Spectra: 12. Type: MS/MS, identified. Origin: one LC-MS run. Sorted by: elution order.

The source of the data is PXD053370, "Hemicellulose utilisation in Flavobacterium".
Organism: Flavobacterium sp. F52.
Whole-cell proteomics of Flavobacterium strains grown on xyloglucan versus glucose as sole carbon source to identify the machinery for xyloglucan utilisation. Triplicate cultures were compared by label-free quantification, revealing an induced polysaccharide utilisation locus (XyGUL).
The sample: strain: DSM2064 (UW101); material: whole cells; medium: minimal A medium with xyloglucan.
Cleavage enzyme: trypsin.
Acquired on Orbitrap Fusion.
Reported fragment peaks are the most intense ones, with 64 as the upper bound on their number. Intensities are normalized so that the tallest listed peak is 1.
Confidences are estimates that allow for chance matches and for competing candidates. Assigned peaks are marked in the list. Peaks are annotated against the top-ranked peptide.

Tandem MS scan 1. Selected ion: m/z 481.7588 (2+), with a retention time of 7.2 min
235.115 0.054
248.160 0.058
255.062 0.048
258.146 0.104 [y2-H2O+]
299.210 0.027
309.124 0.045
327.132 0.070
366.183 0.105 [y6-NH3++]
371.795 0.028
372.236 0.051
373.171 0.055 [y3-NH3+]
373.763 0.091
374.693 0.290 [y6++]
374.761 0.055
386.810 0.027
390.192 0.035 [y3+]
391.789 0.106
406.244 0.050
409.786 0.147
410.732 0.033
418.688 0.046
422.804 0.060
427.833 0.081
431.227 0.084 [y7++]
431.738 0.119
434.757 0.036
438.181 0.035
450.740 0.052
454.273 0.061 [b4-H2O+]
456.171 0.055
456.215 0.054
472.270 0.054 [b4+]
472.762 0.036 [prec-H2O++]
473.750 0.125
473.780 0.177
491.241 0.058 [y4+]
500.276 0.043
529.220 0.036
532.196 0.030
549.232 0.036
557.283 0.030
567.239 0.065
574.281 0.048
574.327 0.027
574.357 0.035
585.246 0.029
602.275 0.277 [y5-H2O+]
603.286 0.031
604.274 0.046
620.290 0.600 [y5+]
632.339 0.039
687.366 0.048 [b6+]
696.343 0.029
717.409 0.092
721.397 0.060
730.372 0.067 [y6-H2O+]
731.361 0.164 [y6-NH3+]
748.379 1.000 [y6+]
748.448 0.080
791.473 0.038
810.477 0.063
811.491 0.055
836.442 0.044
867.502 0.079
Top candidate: TLKETNEK - 99%

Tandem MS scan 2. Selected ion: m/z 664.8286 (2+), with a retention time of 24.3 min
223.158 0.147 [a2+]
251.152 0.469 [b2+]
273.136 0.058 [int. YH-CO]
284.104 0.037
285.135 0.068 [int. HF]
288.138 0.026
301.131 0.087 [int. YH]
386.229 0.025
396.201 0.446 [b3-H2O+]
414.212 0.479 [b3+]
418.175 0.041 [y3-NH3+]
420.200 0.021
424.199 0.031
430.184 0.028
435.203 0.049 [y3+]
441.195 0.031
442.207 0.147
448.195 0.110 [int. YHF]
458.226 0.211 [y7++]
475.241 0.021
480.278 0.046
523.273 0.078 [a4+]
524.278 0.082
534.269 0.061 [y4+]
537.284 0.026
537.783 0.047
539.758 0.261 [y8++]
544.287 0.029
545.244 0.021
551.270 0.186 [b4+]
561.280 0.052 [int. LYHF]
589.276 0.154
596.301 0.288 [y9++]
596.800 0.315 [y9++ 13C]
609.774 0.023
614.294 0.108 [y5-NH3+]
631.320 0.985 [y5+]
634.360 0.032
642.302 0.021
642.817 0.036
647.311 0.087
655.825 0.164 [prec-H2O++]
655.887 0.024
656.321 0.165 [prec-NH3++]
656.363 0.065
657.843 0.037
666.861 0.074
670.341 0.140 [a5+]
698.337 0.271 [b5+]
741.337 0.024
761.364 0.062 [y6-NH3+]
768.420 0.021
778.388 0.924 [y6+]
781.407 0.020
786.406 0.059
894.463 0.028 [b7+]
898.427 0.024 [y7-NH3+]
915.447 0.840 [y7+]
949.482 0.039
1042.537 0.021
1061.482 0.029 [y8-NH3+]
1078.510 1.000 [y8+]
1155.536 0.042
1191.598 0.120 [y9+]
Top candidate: HLYHFPVMER - 99%

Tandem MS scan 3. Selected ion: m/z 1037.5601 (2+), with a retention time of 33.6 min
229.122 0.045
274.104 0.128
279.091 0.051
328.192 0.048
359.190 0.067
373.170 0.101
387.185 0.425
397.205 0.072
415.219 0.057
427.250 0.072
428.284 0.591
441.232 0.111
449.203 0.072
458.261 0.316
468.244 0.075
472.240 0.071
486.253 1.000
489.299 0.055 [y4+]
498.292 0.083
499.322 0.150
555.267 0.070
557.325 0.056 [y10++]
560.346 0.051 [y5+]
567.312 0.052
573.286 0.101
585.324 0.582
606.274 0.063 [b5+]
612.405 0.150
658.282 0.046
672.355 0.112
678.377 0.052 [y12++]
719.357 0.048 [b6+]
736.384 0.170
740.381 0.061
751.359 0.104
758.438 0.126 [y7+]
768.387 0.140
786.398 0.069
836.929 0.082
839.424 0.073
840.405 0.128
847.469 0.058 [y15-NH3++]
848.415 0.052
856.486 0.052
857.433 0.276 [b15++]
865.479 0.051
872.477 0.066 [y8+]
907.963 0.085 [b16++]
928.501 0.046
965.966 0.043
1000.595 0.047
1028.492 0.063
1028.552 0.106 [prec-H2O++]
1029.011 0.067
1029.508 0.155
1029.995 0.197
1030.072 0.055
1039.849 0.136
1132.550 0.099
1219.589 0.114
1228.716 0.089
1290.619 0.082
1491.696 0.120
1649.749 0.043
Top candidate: AYEEILQNIKNPTAQTLK - 90%

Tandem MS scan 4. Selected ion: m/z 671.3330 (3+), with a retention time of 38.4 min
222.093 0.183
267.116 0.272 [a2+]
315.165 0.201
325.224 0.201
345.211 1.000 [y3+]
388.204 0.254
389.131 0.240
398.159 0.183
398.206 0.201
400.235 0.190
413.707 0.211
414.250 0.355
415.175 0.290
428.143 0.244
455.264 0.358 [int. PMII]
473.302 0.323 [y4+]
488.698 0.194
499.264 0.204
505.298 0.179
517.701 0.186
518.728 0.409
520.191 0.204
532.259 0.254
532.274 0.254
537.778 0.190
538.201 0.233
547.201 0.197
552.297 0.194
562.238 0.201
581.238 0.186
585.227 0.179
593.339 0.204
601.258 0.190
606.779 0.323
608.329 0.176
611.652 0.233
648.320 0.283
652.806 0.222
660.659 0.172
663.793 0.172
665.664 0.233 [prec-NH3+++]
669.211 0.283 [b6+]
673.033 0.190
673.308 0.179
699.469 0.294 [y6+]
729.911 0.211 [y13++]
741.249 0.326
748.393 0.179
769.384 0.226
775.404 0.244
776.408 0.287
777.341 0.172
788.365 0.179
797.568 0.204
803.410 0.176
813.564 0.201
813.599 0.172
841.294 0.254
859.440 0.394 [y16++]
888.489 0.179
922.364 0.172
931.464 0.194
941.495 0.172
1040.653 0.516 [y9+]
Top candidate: MYGDSDAMTPMIILKPTK - 90%

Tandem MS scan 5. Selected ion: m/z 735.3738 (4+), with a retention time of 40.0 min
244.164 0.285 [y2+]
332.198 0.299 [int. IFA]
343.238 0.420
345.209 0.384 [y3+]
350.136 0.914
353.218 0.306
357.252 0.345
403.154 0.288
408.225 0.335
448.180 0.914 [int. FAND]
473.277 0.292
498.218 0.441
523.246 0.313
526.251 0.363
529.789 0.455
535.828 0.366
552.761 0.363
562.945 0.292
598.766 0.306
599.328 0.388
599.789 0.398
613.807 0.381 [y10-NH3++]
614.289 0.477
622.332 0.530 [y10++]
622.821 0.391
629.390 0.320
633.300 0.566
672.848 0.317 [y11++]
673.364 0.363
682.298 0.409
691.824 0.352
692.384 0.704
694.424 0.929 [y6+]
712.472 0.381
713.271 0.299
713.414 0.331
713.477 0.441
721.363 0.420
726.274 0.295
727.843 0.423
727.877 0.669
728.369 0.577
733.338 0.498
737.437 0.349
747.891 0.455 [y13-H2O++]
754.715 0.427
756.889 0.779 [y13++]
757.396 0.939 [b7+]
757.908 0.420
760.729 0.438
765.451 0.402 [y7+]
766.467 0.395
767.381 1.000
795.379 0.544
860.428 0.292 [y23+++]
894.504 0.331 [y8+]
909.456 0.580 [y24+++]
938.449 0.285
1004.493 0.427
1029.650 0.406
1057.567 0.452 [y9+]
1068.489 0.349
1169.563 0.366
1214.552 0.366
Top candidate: VIFANDPHIGFSQPATWYEAHIVTPK - 90%

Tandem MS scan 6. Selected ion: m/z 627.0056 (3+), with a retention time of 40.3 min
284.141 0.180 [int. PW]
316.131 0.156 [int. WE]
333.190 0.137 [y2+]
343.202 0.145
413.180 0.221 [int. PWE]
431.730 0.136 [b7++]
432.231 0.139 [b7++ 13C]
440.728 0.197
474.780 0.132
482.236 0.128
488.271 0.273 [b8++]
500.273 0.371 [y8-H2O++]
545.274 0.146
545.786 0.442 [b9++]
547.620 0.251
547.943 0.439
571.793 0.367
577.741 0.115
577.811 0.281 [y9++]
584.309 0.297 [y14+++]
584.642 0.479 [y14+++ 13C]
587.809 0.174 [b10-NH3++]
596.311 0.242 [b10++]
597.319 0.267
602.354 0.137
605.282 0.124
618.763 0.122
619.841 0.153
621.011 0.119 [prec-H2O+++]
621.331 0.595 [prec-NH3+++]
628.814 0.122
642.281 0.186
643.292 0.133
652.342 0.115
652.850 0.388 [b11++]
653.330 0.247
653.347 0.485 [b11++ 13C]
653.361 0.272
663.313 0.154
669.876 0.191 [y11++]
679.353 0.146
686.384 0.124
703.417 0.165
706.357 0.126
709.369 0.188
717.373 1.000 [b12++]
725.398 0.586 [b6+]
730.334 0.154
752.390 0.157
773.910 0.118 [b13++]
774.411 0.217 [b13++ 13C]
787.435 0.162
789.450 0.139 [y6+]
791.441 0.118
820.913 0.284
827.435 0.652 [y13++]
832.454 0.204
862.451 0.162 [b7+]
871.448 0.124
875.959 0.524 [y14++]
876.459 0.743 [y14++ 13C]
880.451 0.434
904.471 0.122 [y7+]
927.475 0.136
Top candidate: KPWEIAHLDTLELWK - 99%

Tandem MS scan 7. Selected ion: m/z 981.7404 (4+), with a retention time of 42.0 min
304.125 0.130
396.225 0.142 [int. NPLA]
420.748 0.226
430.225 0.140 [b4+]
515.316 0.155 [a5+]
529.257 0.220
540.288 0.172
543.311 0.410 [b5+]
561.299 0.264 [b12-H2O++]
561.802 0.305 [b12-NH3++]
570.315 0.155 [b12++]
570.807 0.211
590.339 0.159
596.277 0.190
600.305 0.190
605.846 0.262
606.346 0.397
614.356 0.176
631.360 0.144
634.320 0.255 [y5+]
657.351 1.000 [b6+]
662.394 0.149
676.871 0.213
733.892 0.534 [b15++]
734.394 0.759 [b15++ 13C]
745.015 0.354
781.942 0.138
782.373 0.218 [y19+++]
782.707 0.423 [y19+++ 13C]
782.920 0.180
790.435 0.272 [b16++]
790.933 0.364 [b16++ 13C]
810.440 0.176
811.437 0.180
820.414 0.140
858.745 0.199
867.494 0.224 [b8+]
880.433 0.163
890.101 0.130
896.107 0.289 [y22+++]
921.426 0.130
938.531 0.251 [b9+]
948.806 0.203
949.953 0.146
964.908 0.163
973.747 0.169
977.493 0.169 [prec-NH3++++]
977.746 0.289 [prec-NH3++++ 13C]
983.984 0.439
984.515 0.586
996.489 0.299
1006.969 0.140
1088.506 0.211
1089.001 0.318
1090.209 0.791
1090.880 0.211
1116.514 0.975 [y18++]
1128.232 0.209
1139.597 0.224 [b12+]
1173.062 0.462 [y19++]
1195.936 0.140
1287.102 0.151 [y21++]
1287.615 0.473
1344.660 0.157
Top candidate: KDVSINPLAGSGVLDLIGYNYAHQTFEHHLENFPK - 90%

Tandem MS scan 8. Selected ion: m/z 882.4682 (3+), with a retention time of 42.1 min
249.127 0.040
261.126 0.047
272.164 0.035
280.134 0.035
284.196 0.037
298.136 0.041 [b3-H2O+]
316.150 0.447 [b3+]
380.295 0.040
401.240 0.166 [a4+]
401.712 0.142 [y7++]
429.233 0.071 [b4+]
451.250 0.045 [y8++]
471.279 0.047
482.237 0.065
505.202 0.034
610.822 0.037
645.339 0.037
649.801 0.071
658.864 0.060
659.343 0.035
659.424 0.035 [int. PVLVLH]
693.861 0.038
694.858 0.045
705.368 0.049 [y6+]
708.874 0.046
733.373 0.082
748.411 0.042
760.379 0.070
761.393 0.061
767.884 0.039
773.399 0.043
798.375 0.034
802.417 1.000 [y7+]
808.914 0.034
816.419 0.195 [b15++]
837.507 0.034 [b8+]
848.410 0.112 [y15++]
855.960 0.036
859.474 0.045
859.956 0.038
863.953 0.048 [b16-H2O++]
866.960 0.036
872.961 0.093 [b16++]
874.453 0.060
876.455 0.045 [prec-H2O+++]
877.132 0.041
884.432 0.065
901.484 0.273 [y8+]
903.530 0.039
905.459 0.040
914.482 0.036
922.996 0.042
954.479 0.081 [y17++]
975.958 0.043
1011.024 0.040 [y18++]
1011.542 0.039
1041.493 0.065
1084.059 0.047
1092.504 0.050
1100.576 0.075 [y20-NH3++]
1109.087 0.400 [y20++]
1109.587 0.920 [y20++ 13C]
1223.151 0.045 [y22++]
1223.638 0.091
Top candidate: SLDIPVLVLHGEDDQIVPYAQAPR - 90%

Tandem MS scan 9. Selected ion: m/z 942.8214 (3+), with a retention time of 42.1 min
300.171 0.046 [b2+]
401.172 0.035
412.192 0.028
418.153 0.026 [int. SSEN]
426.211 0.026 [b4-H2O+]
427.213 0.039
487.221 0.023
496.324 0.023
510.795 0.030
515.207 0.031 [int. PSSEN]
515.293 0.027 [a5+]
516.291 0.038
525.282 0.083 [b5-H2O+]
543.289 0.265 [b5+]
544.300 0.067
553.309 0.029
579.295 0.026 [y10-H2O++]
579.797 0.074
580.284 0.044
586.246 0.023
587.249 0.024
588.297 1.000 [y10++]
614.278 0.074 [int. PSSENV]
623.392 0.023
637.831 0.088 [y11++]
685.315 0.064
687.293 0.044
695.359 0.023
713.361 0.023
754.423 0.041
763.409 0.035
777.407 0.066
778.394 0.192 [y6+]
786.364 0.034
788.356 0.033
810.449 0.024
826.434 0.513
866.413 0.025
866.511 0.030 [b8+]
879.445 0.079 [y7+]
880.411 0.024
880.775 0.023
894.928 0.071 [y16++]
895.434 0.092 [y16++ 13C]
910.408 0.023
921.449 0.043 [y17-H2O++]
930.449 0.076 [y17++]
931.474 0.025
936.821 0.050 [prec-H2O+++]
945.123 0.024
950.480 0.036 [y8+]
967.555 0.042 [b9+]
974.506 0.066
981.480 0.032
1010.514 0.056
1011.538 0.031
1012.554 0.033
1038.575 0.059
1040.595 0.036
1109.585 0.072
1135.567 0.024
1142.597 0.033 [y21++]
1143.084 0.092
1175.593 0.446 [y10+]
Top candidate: LWGSVPLLTAPSSENVPQATPEEIYK - 90%

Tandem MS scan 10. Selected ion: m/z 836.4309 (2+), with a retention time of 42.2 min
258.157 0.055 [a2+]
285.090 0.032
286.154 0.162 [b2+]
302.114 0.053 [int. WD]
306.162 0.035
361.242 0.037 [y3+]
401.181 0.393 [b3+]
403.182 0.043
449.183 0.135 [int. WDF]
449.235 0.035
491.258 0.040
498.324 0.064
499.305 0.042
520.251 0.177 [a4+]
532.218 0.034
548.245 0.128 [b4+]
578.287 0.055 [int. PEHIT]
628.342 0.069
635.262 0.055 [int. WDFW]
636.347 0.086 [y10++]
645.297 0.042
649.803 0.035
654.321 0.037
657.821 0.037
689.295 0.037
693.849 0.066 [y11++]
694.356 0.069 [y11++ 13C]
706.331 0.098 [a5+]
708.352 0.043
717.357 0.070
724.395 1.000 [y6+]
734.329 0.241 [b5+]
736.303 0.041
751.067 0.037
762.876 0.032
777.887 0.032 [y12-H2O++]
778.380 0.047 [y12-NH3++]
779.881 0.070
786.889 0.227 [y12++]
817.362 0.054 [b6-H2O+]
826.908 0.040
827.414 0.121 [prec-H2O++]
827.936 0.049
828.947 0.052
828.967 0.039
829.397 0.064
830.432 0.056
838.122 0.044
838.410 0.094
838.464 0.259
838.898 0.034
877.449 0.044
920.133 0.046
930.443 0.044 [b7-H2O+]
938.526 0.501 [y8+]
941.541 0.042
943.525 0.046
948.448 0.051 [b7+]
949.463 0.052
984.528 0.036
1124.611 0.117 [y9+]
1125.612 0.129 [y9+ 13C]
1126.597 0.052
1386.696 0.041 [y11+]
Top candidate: VWDFWTLPEHITK - 99%

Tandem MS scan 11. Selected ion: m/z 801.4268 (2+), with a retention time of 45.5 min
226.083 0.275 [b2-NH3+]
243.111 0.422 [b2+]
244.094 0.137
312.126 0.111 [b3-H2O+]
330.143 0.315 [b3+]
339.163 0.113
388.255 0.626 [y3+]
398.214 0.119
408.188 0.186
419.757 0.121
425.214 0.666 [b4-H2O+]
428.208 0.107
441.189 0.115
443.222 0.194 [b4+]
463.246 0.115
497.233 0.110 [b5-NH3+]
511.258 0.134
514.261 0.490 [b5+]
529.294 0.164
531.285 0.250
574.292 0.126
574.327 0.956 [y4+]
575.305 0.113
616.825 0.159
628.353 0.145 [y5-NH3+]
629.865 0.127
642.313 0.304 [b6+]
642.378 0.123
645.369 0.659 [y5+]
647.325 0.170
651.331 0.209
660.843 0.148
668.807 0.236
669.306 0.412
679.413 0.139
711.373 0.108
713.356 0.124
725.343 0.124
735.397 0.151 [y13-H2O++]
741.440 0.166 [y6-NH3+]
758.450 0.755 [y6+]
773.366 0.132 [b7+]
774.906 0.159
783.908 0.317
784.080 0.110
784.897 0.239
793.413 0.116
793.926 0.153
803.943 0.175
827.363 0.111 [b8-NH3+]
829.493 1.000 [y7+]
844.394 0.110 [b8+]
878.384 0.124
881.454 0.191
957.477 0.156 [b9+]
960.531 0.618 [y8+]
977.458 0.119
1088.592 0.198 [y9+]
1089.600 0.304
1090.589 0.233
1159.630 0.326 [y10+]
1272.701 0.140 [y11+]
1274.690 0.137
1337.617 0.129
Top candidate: NQSLAQMALAWLQK - 99%

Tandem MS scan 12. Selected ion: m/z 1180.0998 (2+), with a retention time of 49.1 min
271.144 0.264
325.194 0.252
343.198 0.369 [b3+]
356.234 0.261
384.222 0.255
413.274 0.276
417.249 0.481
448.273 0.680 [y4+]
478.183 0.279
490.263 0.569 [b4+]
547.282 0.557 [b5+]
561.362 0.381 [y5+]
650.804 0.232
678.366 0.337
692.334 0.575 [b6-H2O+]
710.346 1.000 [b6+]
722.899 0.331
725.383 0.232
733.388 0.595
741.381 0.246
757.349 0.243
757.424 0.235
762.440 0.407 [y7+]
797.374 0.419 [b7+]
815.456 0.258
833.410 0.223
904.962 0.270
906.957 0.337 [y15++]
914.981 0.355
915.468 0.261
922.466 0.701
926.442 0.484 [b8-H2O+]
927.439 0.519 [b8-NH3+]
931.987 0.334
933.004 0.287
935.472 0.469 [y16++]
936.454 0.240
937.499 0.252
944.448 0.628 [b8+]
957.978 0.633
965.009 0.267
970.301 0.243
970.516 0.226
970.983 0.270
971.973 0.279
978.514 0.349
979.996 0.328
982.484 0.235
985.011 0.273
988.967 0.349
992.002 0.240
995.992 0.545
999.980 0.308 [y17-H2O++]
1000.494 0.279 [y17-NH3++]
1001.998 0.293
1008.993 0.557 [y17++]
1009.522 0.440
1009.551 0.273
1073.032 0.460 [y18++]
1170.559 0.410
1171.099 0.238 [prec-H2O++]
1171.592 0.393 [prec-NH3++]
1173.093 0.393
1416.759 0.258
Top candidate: TIQFGYSFPQEWINSISLTK - 99%